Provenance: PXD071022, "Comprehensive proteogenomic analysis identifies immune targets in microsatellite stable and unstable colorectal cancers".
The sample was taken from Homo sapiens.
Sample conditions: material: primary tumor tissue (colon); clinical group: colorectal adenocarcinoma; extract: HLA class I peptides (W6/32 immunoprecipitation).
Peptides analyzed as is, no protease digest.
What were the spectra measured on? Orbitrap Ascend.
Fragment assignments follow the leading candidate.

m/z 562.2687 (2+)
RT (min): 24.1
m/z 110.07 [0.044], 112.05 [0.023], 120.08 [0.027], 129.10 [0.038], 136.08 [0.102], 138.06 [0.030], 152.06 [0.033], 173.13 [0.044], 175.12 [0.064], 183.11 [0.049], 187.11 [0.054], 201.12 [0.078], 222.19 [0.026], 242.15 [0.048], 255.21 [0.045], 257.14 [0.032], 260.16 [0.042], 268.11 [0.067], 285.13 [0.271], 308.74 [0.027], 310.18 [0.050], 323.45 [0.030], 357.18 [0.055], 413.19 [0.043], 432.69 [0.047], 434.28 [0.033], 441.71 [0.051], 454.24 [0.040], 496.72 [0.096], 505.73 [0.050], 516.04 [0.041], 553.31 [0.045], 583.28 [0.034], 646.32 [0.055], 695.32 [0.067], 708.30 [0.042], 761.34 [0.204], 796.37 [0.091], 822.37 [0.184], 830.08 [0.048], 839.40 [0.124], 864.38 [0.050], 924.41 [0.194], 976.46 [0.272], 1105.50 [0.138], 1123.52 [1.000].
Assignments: 260.16 y2+ | 454.24 y4+ | 839.40 y7+ | 976.46 y8+ | 285.13 b2+ | 413.19 b3+ | 864.38 b7+ | 432.69 b7++ | 496.72 b8++ | 242.15 y2-H2O+ | 822.37 y7-NH3+ | 257.14 a2+ | 1123.52 precursor+ | 110.07 immonium H | 120.08 immonium F
Ranking: {"FHQEQGHQL": 0.99}
Elemental formula: C49H70N16O15
Calculated mass: 1122.5207 Da
Mass error: +1.9 ppm
Backbone bonds with an ion: 6 of 8
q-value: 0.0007
Observed mass: 1122.523 Da